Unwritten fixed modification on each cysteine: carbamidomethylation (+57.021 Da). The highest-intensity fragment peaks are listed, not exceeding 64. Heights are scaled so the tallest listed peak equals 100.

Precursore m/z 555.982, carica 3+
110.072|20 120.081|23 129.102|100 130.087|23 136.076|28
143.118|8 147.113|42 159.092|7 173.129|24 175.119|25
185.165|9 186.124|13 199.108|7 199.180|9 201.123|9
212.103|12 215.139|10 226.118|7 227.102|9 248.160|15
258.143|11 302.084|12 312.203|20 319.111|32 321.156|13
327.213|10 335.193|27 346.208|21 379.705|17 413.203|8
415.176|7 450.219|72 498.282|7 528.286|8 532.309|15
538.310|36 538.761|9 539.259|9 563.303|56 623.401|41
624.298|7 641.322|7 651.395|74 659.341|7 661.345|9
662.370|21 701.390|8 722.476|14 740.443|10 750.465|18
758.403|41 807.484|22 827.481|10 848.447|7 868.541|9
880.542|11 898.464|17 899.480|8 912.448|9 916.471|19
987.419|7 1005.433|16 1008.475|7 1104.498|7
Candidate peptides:
* GLRPNLVGTPESVAQK: 0.99
PTMs: none
Formula: C72H124N22O23
Calculated mass: 1664.9210 Da
Cleavages seen: 10 of 15
Protein: Alkanesulfonate monooxygenase (HCBAA847_2293, A0AAI8QI79)
Protein's organism: Helicobacter cinaedi
Measured neutral mass: 1664.924 Da
Order not shown by the fragments: G1-R3, P4-N5, S12-V13, A14-Q15
Peak labels:
- 129.102: y1-H2O
- 651.395: b6
- 147.113: y1
- 623.401: a6
- 758.403: y7
- 538.310: b5
- 130.087: y1-NH3
- 807.484: b8
- 346.208: y3
- 916.471: y9
- 750.465: b7
- 379.705: y7++
- 898.464: y9-H2O
- 532.309: y5
- 258.143: y2-NH3
- 327.213: b3
- 661.345: y6
- 143.118: a2
- 413.203: int. PESV

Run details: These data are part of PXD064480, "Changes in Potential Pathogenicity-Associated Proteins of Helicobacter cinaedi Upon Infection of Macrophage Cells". The sample comes from Helicobacter cinaedi CCUG 18818 = ATCC BAA-847. Sample conditions: strain: ATCC BAA-847. The protease used was trypsin. MS/MS acquired on Q Exactive HF.